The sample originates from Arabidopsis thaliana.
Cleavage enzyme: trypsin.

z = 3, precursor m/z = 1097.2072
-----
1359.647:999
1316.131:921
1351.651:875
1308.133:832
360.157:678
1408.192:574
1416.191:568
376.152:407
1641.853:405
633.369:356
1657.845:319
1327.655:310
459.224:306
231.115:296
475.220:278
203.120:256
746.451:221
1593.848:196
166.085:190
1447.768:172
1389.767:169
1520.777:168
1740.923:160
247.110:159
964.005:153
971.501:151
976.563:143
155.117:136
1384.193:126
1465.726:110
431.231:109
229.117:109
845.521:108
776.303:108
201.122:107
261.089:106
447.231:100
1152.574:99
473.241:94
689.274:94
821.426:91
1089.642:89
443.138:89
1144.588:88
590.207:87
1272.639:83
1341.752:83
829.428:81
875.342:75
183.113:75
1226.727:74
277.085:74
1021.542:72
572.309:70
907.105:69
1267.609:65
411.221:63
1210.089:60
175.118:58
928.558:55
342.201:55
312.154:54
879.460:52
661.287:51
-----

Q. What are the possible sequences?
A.
* VMEVISPDDDFVW[+15.9949]VHDYHLMVLPTFLR (highly likely)
* VM[+15.9949]EVISPDDDFVWVHDYHLMVLPTFLR (less likely)
The fragments leave the site open.

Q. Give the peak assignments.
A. y1 (175.118); y5 (633.369); y6 (746.451); y7 (845.521); y8 (976.563); y9 (1089.642); y11 (1389.767); y13 (1641.853); y13^2 (821.426); y14 (1740.923); y16^2 (1021.542); y18^2 (1152.574); y19^2 (1210.089); y20^2 (1267.609); y21^2 (1316.131); y22^2 (1359.647); y23^2 (1416.191); y24^2 (1465.726); b2 (231.115); b3 (360.157); b4 (459.224); b5 (572.309); a2 (203.120); a4 (431.231); internal IS-H2O (183.113); internal IS (201.122); internal EV (229.117); internal ME (261.089); internal EVI (342.201); internal PDDD (443.138); internal MEVI (473.241); internal PDDDF (590.207); internal PDDDFV (689.274)

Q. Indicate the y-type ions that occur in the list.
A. y1, y5, y6, y7, y8, y9, y11, y13, y14, y16, y18, y19, y20, y21, y22, y23 and y24.

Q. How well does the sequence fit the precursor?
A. m/z (calc) = 1097.2069; error = +0.3 ppm.

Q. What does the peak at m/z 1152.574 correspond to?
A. At m/z 1152.574 the ion is y18^2, which denotes the last 18 residues (DFVWVHDYHLMVLPTFLR), charge 2+.

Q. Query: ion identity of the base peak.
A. mz=1359.647; ion=y22^2; description=the last 22 residues (SPDDDFVWVHDYHLMVLPTFLR), charge 2+